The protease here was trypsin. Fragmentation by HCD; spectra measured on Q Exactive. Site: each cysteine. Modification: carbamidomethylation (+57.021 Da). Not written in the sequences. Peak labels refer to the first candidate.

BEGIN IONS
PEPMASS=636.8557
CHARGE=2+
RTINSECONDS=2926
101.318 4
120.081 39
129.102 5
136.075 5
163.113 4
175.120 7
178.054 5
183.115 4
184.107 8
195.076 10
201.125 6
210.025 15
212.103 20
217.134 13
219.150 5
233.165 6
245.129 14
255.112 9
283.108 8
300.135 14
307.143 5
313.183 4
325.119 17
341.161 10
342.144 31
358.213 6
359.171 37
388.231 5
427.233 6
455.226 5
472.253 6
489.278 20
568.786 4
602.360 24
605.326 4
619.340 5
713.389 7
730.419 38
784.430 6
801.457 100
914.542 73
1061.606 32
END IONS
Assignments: y1 at 175.120 | y3 at 388.231 | y4 at 489.278 | y5 at 602.360 | y6 at 730.419 | y7 at 801.457 | y8 at 914.542 | y9 at 1061.606 | b2 at 212.103 | b3 at 359.171 | b4 at 472.253 | b7 at 784.430 | y6-NH3 at 713.389 | b2-NH3 at 195.076 | b3-H2O at 341.161 | b3-NH3 at 342.144 | b4-NH3 at 455.226 | a2 at 184.107 | internal TV at 201.125 | internal PF-CO at 217.134 | internal PF at 245.129 | internal PFL at 358.213 | Imm-F at 120.081
Suggested sequence: NPFLAQITVNR, probability 0.99
Mods: none
Elemental formula: C57H93N17O16
Theoretical neutral mass: 1271.6986 Da
Mass error: -1.4 ppm
Bonds covered: 8 of 10